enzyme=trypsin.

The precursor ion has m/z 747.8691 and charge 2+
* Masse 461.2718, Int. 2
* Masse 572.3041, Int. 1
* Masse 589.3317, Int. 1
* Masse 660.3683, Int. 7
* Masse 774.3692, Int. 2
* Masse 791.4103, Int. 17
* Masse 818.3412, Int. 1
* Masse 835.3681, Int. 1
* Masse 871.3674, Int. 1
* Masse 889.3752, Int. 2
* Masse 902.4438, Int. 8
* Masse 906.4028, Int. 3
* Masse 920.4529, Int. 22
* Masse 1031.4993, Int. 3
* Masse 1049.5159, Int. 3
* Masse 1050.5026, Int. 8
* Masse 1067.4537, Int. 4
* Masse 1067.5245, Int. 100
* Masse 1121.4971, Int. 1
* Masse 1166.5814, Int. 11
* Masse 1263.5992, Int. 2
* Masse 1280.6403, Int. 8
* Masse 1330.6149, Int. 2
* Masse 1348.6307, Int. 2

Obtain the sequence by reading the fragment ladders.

The precursor ion at m/z 747.8691 carries charge 2+, so its neutral mass is 1493.724 Da.

From the C-terminus, the y series, with water plus one proton (19.018) as its origin:
y? 461.2718: +442.2540 = residues left unassigned
y? 589.3317: +128.0599 = Q
y? 660.3683: +71.0366 = A
y? 791.4103: +131.0420 = M
y? 920.4529: +129.0426 = E
y? 1067.5245: +147.0716 = F
y? 1166.5814: +99.0569 = V
y? 1280.6403: +114.0589 = N
Delta (MH+ - last y): 214.09 = a gap, perhaps D + V

We read the b series from the N-terminus, starting from a proton (1.007):
b? 835.3681: +834.3608 = residues left unassigned
b? 906.4028: +71.0347 = A
b? 1121.4971: +215.0943 = a gap, perhaps N + T, or Q + S
b? 1348.6307: +227.1336 = a gap, perhaps A + R, or L/I + N, or Q + V
The last b ion falls 128.09 short of MH+ minus water, which corresponds to K

The complement of y 461.2718 lies 87.03 from b 1121.4971: S

These singly charged ions give only part of the sequence: [214.09 Da]NVFEMAQS[227.1336 Da]K.

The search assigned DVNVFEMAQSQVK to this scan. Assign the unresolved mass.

214.09 = DV (calculated 214.095)
227.1336 = QV (calculated 227.127)
Whole peptide: calculated 1493.718 Da, measured 1493.724.

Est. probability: 0.99
Peak assignments: 461.2718: y4, 589.3317: y5, 660.3683: y6, 791.4103: y7, 920.4529: y8, 1067.5245: y9, 1166.5814: y10, 1280.6403: y11, 835.3681: b7, 906.4028: b8, 1121.4971: b10, 1348.6307: b12, 572.3041: y5-NH3, 902.4438: y8-H2O, 1049.5159: y9-H2O, 1050.5026: y9-NH3, 1263.5992: y11-NH3, 818.3412: b7-NH3, 889.3752: b8-NH3, 1330.6149: b12-H2O